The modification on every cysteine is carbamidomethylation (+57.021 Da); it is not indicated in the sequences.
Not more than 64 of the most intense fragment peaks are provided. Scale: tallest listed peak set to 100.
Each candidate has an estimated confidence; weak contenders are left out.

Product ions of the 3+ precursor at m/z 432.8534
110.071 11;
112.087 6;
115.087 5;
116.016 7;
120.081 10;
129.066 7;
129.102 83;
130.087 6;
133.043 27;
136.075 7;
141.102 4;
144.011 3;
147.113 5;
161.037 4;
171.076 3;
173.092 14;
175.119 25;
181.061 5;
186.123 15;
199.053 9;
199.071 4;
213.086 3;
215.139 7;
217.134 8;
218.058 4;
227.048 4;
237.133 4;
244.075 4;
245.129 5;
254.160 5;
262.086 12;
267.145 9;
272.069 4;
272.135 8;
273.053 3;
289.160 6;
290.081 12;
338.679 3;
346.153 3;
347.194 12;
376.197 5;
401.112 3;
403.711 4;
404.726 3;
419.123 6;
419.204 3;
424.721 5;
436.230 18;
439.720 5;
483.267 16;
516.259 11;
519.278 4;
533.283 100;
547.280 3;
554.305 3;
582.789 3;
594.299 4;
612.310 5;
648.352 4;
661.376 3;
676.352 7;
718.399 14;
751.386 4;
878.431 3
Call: CEECGKPFNR, probability 99%
PTMs: only the fixed ones
Chemical formula: C52H81N17O18S2
Share of listed intensity explained: 52%
Labelled peaks:
ion	m/z
y1	175.119
y2	289.160
y3	436.230
y4	533.283
y4++	267.145
y5	661.376
y6	718.399
y7	878.431
y7++	439.720
b2	290.081
b3	419.123
y2-NH3	272.135
y3-NH3	419.204
y4-NH3	516.259
b2-H2O	272.069
b3-H2O	401.112
a1	133.043
a2	262.086
int. GK	186.123
int. PF-CO	217.134
int. CG	218.058
int. PF	245.129
int. CGK	346.153
immonium R-NH3	112.087
immonium F	120.081

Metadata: Conditions of this sample: run type: standard. Fragmentation type: HCD. Origin: chemical peptide synthesis.